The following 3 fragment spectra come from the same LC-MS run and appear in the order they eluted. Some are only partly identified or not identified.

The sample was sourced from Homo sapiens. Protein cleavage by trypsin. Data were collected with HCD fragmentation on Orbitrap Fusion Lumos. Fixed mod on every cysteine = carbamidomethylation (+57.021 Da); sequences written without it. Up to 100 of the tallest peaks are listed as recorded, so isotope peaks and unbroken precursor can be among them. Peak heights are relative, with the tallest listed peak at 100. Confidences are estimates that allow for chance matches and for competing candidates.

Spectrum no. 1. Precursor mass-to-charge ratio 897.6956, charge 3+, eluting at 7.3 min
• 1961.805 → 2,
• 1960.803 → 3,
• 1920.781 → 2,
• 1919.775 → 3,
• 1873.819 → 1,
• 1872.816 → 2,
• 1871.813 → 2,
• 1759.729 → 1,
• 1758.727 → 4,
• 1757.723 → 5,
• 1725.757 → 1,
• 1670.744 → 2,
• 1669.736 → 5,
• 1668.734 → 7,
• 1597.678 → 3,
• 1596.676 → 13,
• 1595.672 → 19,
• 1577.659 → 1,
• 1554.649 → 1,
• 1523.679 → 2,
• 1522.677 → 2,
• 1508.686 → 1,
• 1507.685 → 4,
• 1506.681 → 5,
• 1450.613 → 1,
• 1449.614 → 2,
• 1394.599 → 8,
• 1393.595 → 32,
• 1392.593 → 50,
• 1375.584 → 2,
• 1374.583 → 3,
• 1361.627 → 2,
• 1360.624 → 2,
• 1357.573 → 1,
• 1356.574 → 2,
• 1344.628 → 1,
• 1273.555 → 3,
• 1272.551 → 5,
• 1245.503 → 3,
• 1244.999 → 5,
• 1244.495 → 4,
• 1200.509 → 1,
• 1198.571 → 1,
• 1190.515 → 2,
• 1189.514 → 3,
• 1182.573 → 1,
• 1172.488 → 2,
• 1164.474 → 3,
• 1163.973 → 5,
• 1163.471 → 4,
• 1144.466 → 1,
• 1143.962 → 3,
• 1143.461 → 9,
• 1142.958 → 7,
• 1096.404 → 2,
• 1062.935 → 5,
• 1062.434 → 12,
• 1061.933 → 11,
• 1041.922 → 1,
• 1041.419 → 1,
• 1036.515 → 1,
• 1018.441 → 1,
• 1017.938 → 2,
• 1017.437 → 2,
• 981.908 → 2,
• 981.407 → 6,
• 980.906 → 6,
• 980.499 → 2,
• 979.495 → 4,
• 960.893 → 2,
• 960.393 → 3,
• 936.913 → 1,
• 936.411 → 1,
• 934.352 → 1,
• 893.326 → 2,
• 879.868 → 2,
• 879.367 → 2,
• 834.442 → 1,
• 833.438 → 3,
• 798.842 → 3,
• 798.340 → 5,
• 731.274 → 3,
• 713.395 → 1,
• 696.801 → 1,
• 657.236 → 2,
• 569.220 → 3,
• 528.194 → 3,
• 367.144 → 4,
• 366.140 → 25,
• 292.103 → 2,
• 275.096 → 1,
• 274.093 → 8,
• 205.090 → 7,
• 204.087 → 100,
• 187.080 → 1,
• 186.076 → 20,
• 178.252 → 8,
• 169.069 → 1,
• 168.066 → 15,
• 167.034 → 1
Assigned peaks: nothing assigned
Candidate: not identified

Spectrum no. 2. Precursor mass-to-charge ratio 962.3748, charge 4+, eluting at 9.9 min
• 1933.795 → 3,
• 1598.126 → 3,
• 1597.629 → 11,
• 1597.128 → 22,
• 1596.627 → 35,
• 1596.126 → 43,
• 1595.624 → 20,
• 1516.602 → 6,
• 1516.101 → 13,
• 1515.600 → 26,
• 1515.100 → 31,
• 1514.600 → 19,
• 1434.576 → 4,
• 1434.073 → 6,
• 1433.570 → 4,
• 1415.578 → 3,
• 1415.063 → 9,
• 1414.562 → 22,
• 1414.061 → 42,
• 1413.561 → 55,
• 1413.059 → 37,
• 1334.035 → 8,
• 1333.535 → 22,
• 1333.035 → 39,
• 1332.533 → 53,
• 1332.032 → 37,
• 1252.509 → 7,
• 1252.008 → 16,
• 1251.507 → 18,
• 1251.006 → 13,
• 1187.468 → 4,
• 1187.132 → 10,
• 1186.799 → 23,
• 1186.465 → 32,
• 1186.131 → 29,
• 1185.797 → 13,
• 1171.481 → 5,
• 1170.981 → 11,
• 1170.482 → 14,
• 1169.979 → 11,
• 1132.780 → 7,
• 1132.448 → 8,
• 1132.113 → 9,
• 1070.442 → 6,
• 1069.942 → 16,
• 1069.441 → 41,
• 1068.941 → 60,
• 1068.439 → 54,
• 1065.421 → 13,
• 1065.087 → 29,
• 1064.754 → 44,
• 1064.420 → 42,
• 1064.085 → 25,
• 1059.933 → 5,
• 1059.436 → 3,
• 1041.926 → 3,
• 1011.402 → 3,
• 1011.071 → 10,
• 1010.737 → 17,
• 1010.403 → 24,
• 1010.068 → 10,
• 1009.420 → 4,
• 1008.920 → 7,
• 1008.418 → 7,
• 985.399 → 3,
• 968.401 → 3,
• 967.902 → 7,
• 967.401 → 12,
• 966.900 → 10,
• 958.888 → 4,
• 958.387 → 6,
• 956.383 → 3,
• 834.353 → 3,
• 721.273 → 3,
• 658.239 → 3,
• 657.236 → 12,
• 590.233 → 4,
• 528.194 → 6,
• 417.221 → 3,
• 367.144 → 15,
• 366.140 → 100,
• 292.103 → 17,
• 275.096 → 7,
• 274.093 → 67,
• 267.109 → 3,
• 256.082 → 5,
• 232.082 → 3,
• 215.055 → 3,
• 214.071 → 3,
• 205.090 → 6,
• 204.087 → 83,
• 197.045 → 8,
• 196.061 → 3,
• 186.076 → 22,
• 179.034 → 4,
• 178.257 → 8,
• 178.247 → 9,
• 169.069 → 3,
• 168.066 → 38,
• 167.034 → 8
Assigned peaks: oxonium HexHexNAc (366.140); oxonium HexNAc (204.087); oxonium NeuAc-H2O (274.093); Y1++ isotope (1068.941); Y5++ isotope (1413.561); Y1++ (1068.439); Y4++ isotope (1332.533); Y5++ 2nd isotope (1414.061); Y1++ 2nd isotope (1069.441); Y4++ 2nd isotope (1333.035); oxonium HexNAc-2H2O (168.066); Y5++ (1413.059); Y4++ (1332.032); Y5++ 3rd isotope (1414.562); oxonium HexNAc-H2O (186.076); Y4++ 3rd isotope (1333.535); Y3++ isotope (1251.507); oxonium NeuAc (292.103); Y1++ 3rd isotope (1069.942); Y3++ 2nd isotope (1252.008); oxonium HexHexNAc isotope (367.144); Y2++ isotope (1170.482); Y3++ (1251.006); Y0++ isotope (967.401); oxonium HexHexNAcNeuAc (657.236); Y2++ 2nd isotope (1170.981); Y2++ (1169.979); Y0++ (966.900); oxonium NeuAc-H2O isotope (275.096); Y0++ 2nd isotope (967.902); Y3++ 3rd isotope (1252.509); oxonium HexNAc isotope (205.090); oxonium Hex2HexNAc (528.194); Y2++ 3rd isotope (1171.481); b5 (590.233); Y0++ 3rd isotope (968.401); y8 (985.399); b7 (834.353); b2 (267.109); oxonium HexHexNAcNeuAc isotope (658.239); y4 (417.221); b6 (721.273); oxonium HexNAc-2H2O isotope (169.069)
Candidate: HEEGHMLN[Glycan:HexNAc4Hex5NeuAc1]CTCFGQGR (0.90)
Stretches of unproven order: H1-E2, E3-H5, C9-F12, G13-R16

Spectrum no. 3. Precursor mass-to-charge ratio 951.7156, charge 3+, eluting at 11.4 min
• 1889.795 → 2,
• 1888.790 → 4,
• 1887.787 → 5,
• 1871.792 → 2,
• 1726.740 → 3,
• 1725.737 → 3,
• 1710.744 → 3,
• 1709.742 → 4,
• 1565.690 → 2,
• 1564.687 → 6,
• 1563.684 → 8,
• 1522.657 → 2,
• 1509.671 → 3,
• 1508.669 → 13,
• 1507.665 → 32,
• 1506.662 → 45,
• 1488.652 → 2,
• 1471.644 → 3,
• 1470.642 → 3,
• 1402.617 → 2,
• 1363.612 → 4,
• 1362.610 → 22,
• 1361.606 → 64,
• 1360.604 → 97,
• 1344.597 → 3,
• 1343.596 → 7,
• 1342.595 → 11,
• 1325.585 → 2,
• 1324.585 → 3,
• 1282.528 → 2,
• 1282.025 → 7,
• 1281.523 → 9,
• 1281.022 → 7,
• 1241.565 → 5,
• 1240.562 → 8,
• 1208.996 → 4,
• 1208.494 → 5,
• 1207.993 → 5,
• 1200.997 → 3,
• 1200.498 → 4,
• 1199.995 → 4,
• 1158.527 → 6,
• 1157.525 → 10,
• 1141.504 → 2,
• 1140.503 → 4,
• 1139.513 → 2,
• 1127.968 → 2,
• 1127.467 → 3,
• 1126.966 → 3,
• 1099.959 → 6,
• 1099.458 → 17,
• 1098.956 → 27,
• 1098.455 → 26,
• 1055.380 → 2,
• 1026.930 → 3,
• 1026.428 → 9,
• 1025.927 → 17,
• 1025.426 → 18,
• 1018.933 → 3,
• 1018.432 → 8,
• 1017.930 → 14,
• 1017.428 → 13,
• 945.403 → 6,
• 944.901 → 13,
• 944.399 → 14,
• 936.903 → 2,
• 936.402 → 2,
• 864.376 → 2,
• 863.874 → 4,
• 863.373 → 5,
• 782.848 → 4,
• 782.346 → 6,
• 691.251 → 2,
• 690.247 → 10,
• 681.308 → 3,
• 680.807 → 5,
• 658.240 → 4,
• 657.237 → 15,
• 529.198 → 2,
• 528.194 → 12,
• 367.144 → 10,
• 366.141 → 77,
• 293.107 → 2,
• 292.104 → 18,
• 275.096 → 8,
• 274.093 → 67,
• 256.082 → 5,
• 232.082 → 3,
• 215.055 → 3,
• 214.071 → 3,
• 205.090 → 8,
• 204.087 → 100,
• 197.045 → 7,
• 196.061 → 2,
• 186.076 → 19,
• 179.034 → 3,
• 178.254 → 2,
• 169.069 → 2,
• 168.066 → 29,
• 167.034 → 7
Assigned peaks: oxonium HexNAc (204.087); Y1 (1360.604); oxonium HexHexNAc (366.141); oxonium NeuAc-H2O (274.093); Y1 isotope (1361.606); Y1+Fuc (1506.662); Y1+Fuc isotope (1507.665); oxonium HexNAc-2H2O (168.066); Y1 2nd isotope (1362.610); oxonium HexNAc-H2O (186.076); Y5++ (1025.426); oxonium NeuAc (292.104); Y5++ isotope (1025.927); oxonium HexHexNAcNeuAc (657.237); Y4++ (944.399); Y4++ isotope (944.901); Y1+Fuc 2nd isotope (1508.669); oxonium Hex2HexNAc (528.194); oxonium HexHexNAc isotope (367.144); Y0 (1157.525); Y5++ 2nd isotope (1026.428); oxonium HexNAc isotope (205.090); oxonium NeuAc-H2O isotope (275.096); Y2 (1563.684); Y4++ 2nd isotope (945.403); Y2 isotope (1564.687); Y2++ (782.346); Y0 isotope (1158.527); Y4 (1887.787); Y3++ (863.373); Y1++ (680.807); Y4 isotope (1888.790); Y2+Fuc (1709.742); Y3++ isotope (863.874); Y2++ isotope (782.848); Y1 3rd isotope (1363.612); oxonium HexHexNAcNeuAc isotope (658.240); Y2+Fuc isotope (1710.744); Y1++ isotope (681.308); Y3 (1725.737); Y5++ 3rd isotope (1026.930); Y1+Fuc 3rd isotope (1509.671); Y3 isotope (1726.740); oxonium Hex2HexNAc isotope (529.198); Y2 2nd isotope (1565.690); oxonium HexNAc-2H2O isotope (169.069); Y4 2nd isotope (1889.795); Y3++ 2nd isotope (864.376); oxonium NeuAc isotope (293.107)
Candidate: EEQFN[Glycan:HexNAc3Hex4Fuc1NeuAc1]STFR isolated at M+1 (0.90)
Stretches of unproven order: E1-R9